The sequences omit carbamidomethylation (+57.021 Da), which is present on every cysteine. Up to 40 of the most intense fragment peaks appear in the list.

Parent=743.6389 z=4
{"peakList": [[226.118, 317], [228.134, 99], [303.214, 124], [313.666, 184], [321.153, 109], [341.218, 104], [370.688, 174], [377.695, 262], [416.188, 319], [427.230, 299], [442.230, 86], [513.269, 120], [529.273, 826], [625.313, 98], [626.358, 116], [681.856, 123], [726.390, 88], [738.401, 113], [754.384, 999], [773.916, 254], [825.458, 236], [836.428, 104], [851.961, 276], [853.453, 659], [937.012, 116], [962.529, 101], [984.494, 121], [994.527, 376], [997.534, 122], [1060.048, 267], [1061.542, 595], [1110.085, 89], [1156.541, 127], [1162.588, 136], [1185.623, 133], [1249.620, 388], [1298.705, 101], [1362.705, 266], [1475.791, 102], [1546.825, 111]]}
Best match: GRSDIPQVMN[Deamidated]GLGVAIISTPQGLM[Oxidation]TDRK
Est. probability: 99%
Not ruled out: none found
Modified residues: deamidation on N10 and oxidation on M24
Precursor error: -0.1 ppm
Bond coverage: 17 of 27
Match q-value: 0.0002
From protein: Small ribosomal subunit protein uS8 (rpsH, Q0K633)
Organism: Cupriavidus necator
Residues the ladder does not order: G1-D4, G13-V14, P20-Q21, G22-D26, R27-K28
What each peak is: int(PQ) (226.118), int(QV) (228.134), y2 (303.214), b6^2+ (313.666), int(LGVA) (341.218), b7^2+ (377.695), b4 (416.188), b8^2+ (427.230), b5 (529.273), y11^2+ (625.313), y12^2+ (681.856), a7 (726.390), y13^2+ (738.401), b7 (754.384), y14^2+ (773.916), a8 (825.458), y7 (836.428), y16^2+ (851.961), b8 (853.453), y18^2+ (937.012), y19-CH4SO^2+ (962.529), b9 (984.494), y19^2+ (994.527), y20^2+ (1060.048), y9 (1061.542), b11 (1156.541), y10 (1162.588), y11-CH4SO (1185.623), y11 (1249.620), y12-CH4SO (1298.705), y12 (1362.705), y13 (1475.791), y14 (1546.825)

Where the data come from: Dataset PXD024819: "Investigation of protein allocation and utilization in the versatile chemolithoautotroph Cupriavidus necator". Sampled organism(s): Cupriavidus necator H16. Bead-beating lysis in urea/TEAB, DTT reduction, chloroacetamide alkylation, Lys-C and trypsin digestion, SPE cleanup; nanoLC C18 (50 cm) 90 min gradient on Q Exactive HF, data-dependent top-8 acquisition, label-free. Sample conditions: strain: H16 (DSM 428); genome: GCA_000009285.2; material: whole cells; setting: chemostat steady state; medium: minimal medium, ammonium limitation (fructose carbon source); dilution rate: 0.20 per hour. Proteolysis: trypsin. Mass spectrometer: Q Exactive HF. Fragmentation method: HCD.